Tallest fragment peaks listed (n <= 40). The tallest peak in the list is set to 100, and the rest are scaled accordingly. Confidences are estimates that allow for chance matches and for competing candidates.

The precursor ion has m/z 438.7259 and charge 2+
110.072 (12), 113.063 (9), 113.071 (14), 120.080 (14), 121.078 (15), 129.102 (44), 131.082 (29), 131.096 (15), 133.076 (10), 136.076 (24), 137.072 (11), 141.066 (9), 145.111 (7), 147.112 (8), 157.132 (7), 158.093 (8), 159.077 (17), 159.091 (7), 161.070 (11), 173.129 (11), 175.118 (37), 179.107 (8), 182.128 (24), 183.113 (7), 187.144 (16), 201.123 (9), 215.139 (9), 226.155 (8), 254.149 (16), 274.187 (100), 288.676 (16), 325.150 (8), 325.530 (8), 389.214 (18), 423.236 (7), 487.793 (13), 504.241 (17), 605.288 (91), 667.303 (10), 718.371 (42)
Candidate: GTITDDVR
Conf.: 0.99
Modified residues: none
Monoisotopic mass: 875.4349 Da
Error: +2.7 ppm
Explained intensity: 55%
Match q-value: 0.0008
Peak assignments: 131.08 = a2 | 141.07 = b2-H2O | 158.09 = y1-NH3 | 159.08 = b2 | 175.12 = y1 | 187.14 = internal TI-CO | 215.14 = internal TI | 254.15 = b3-H2O | 274.19 = y2 | 389.21 = y3 | 504.24 = y4 | 605.29 = y5 | 718.37 = y6

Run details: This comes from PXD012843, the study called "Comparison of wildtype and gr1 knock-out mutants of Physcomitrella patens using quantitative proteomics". The sample derives from Physcomitrium patens. Sample details: material: protonema; treatment: low light; mixed genotypes: wild type background (plastid roGFP2 sensor line) and gr1 knockout. Proteolysis was carried out with trypsin. Mass spectrometer Q Exactive, fragmentation HCD.